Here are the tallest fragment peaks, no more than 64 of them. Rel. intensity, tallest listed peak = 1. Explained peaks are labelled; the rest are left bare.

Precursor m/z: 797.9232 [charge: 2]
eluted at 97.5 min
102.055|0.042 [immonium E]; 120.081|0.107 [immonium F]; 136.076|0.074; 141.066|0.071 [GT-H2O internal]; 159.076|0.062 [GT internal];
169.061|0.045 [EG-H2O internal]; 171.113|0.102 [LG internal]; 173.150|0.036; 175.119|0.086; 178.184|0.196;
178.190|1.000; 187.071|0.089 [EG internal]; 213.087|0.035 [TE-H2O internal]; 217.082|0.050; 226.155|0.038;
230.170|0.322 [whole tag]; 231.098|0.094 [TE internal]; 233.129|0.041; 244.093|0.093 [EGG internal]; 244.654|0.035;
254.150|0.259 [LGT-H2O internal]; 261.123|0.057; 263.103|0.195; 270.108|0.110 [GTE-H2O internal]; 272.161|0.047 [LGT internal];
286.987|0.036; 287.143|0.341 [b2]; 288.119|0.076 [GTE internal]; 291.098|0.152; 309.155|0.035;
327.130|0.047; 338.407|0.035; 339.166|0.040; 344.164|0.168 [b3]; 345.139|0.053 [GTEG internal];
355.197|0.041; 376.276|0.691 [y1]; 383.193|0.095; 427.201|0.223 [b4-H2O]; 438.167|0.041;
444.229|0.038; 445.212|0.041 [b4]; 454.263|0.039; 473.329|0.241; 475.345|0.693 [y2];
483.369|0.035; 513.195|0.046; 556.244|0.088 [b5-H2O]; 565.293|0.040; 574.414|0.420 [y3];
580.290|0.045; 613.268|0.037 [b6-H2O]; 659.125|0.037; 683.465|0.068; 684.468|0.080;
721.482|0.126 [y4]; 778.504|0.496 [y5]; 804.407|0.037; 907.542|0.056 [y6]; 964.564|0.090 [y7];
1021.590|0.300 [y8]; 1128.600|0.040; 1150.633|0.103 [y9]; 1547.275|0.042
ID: [Acetyl]-MLGTEGGEGFVVK[TMT6plex], probability 0.99
PTMs: acetylation on the N-terminus and a TMT 6/10/11-plex tag on K13; Molecular formula: C68[13C]4H116N15[15N]O22S; Calculated mass: 1593.8275 Da; Matched intensity: 64%; Protein match: Heterogeneous nuclear ribonucleoprotein H (HNRNPH1, P31943); Position in protein: 2-14; Organism: Homo sapiens; Residues the ladder does not order: M1-L2

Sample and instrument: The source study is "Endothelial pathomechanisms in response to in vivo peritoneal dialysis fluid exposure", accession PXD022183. Origin (species): Homo sapiens. The protein sample was treated with trypsin for digestion. The mass spectrometer used was Q Exactive, with HCD as the fragmentation method.